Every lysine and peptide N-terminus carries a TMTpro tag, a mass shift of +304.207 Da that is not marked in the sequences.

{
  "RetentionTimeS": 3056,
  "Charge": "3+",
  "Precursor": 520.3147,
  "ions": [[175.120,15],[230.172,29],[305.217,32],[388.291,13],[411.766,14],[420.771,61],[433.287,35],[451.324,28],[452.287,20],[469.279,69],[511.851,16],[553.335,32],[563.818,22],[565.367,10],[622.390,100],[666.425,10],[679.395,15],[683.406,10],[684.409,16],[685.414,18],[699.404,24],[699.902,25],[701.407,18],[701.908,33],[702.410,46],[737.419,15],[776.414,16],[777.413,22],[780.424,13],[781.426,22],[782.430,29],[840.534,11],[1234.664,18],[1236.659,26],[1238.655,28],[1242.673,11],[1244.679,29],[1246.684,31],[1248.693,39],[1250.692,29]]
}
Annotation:
- y1, 451.324
- y2, 565.367
- y3, 622.390
- y4, 737.419
- b1, 452.287
- b2, 553.335
- b3, 666.425
- b4 2+, 411.766
- b5 2+, 469.279
- tag ion, 305.217
Putative peptide: FTLRDGNK (very strong)
Chemical formula: C57[13C]14H117N15[15N]4O19; Theoretical neutral mass: 1557.9124 Da; Explained intensity: 31%; Cleavages seen: 7 of 7; Source protein: Elongation factor Tu, mitochondrial (Tufm, Q8BFR5); Location: 422-429; Neutral mass: 1557.922 Da; Order not shown by the fragments: none

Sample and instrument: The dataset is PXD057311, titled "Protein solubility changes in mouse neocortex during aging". Derived from Mus musculus. Protein cleavage by trypsin. Mass spectrometer Orbitrap Exploris 480, fragmentation HCD.